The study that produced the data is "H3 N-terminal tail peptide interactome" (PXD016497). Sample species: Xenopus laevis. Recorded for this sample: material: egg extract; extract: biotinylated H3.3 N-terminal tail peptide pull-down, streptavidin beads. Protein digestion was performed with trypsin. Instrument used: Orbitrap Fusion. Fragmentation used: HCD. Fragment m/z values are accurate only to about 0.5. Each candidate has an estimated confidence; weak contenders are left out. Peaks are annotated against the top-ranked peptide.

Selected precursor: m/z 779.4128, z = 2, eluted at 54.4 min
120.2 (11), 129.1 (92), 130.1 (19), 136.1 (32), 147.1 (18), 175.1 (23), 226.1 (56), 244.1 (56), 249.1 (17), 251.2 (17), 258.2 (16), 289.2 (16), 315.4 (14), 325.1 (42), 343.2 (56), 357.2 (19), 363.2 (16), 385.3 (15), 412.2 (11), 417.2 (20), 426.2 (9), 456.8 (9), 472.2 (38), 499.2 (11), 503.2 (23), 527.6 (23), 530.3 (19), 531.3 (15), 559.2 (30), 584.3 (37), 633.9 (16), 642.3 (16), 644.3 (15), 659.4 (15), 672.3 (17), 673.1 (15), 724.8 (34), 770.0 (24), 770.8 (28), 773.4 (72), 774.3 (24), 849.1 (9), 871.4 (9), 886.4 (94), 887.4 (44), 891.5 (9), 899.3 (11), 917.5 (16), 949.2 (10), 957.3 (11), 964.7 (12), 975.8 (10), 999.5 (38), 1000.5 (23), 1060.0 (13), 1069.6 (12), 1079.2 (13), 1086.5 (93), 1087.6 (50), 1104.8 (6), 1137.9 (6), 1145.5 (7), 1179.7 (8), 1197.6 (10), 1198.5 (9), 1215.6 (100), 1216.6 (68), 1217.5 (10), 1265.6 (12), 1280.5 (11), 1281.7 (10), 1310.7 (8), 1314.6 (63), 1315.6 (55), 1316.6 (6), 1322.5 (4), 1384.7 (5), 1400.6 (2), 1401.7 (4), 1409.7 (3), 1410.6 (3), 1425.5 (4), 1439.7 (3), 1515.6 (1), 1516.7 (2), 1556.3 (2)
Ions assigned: 175.1: y1, 289.2: y2, 417.2: y3, 530.3: y4, 659.4: y5, 773.4: y6, 886.4: y7, 999.5: y8, 1086.5: y9, 1215.6: y10, 1314.6: y11, 244.1: b2, 343.2: b3, 472.2: b4, 559.2: b5, 672.3: b6, 899.3: b8, 642.3: y5-NH3, 1197.6: y10-H2O, 226.1: b2-H2O, 325.1: b3-H2O, 644.3: a6, 774.3: y6 13C, 887.4: y7 13C, 1000.5: y8 13C, 1087.6: y9 13C, 1216.6: y10 13C, 1315.6: y11 13C
Top candidate: DKVESIINEIQNR
Certainty: very high
Molecular formula: C65H112N20O24 | Calculated mass: 1556.8158 Da | Error: -3.1 ppm | Matched intensity: 59% | Backbone bonds with an ion: 11 of 12 | Protein: transketolase (tktl2.L, Q9I8J7) | Residues: 268-280 | Measured neutral mass: 1556.811 Da | Order taken from the database: D1-K2